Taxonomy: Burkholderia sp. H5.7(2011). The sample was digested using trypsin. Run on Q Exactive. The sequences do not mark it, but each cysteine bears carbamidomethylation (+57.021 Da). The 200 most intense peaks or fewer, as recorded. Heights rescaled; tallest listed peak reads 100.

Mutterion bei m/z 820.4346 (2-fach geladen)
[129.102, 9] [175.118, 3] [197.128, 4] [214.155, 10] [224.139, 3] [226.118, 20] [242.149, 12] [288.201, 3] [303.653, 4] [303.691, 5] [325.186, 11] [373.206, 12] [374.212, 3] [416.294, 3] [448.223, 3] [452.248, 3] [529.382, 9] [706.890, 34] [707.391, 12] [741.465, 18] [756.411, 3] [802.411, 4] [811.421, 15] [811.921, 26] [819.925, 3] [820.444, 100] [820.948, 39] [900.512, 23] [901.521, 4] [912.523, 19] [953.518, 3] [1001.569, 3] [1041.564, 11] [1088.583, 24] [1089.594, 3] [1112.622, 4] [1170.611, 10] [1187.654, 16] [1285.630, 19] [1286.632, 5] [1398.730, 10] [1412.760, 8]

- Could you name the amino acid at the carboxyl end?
  Arginine (R).

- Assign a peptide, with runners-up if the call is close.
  {"QLIDEEGNPDLKLR": "99%"}

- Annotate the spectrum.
  175.118: y1
288.201: y2
416.294: y3
529.382: y4
741.465: y6
912.523: y8
1041.564: y9
1170.611: y10
1285.630: y11
1398.730: y12
756.411: y13^2
242.149: b2
224.139: b2-18
452.248: b4-18
214.155: a2
811.421: parent-18^2
811.921: parent-17^2
1286.632: y11+i